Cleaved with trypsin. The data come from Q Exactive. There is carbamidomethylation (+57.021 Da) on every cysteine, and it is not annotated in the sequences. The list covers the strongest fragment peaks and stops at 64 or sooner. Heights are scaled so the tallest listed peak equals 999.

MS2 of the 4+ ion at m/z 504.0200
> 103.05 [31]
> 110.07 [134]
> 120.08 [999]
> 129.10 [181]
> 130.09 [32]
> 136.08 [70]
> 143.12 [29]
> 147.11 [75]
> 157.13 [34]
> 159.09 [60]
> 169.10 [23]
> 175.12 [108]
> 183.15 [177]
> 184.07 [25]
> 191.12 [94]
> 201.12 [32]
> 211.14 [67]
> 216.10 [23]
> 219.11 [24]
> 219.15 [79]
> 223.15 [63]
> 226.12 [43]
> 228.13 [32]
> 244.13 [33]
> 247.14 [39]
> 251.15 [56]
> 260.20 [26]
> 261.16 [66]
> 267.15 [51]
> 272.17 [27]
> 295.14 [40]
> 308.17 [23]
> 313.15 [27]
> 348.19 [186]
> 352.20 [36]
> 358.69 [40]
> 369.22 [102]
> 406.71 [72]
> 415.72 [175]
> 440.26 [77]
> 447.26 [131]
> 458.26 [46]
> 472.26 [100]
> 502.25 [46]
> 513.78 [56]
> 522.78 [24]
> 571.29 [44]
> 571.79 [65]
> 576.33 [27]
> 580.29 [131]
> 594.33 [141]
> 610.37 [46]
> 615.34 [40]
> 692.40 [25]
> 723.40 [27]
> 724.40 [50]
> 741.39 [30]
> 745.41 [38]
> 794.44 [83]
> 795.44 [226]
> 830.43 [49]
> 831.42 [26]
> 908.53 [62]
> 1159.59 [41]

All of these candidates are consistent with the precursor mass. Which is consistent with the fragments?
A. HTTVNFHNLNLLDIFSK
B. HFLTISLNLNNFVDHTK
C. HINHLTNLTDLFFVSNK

The answer is C, HINHLTNLTDLFFVSNK. Series b and y, matched ions: 1 for A, 1 for B and 17 for C.

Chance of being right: 99%
Peak assignments: 110.07 imm(H), 120.08 imm(F), 129.10 y1-H2O, 130.09 y1-NH3, 147.11 y1, 216.10 internal-TN, 219.15 internal-FV-CO, 223.15 a2, 228.13 internal-IN, 244.13 y2-NH3, 247.14 internal-FV, 251.15 b2, 261.16 y2, 267.15 internal-FF-CO, 295.14 internal-FF, 308.17 b5++, 348.19 y3, 352.20 internal-HLT, 358.69 b6++, 406.71 b7-H2O++, 415.72 b7++, 447.26 y4, 472.26 b8++, 502.25 b4, 513.78 b9-H2O++, 522.78 b9++, 571.29 b10-H2O++, 571.79 b10-NH3++, 580.29 b10++, 594.33 y5, 615.34 b5, 741.39 y6, 830.43 b7, 1159.59 b10